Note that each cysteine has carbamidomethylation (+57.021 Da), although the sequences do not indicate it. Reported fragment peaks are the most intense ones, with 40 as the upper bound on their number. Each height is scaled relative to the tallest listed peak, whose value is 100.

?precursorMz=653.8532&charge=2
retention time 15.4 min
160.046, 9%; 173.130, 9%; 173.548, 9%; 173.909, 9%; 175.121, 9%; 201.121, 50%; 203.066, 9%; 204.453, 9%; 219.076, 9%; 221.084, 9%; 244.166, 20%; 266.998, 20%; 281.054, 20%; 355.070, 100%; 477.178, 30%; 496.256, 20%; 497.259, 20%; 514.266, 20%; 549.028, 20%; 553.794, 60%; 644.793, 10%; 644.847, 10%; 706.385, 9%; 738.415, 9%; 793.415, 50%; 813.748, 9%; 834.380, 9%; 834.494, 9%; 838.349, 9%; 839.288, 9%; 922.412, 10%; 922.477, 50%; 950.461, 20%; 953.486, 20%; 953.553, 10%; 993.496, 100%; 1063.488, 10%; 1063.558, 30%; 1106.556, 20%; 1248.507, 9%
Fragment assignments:
y2 +PK 244.166
y6 706.385
y7 +S 793.415
y8 +E 922.477
y9 +A 993.496
y9(2+) 497.259
y10(2+) +I 553.794
b2 +SL 201.121
b9 950.461
b10 +L 1063.558
a2 173.130
precursor-H2O(2+) 644.847
Interpretation: SLIAESPDHLPK [0.99]
Modified residues: none
Monoisotopic mass: 1305.6929 Da
Precursor mass error: -0.8 ppm
Share of listed intensity explained: 49%
Measured neutral mass: 1305.692 Da

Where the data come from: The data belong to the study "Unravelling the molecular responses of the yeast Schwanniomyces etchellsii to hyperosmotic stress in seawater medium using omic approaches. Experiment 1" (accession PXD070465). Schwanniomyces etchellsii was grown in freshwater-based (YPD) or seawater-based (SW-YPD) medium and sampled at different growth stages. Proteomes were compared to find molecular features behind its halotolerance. Experimental condition: organism: Schwanniomyces etchellsii; strain: CECT 11406; material: yeast cells. The peptides come from proteins digested with trypsin. Instrument for these spectra: TripleTOF 6600+.